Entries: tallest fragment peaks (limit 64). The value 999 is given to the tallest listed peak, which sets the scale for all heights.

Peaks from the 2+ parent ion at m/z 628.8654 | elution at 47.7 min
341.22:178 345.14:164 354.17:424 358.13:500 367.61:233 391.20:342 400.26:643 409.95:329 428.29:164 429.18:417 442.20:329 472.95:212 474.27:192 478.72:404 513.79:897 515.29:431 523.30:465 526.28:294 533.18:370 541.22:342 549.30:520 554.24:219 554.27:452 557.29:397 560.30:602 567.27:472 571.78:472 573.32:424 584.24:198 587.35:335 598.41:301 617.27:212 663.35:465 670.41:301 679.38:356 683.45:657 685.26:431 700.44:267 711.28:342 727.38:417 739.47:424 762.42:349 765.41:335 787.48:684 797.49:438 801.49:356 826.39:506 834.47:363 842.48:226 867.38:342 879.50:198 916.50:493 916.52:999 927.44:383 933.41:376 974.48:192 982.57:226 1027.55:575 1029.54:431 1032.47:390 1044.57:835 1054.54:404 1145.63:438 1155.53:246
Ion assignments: b3 (341.22) | y4 (474.27) | y9-H2O++ (513.79) | b5 (557.29) | y5 (587.35) | y6 (700.44) | y7 (787.48) | b8-H2O (879.50) | y8 (916.50) | y9-NH3 (1027.55) | y9 (1044.57)
Best hit: IVQESILNVNK (99%)
Formula: C55H97N15O18
Calculated monoisotopic mass: 1255.7136 Da
Measured neutral mass: 1255.716 Da
Order taken from the database: I1-V2, N8-K11
Probable co-eluting peptide: EM(ox)ANNGLIPGVK (2+, m/z 629.82): y4 (400.26) | y7 (683.45) | y8 (797.49) | y10 (982.57)

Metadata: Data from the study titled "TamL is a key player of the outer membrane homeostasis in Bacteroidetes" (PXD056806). Material from Flavobacterium johnsoniae was analysed. Protease used: trypsin. The experiment used timsTOF Pro as its mass spectrometer.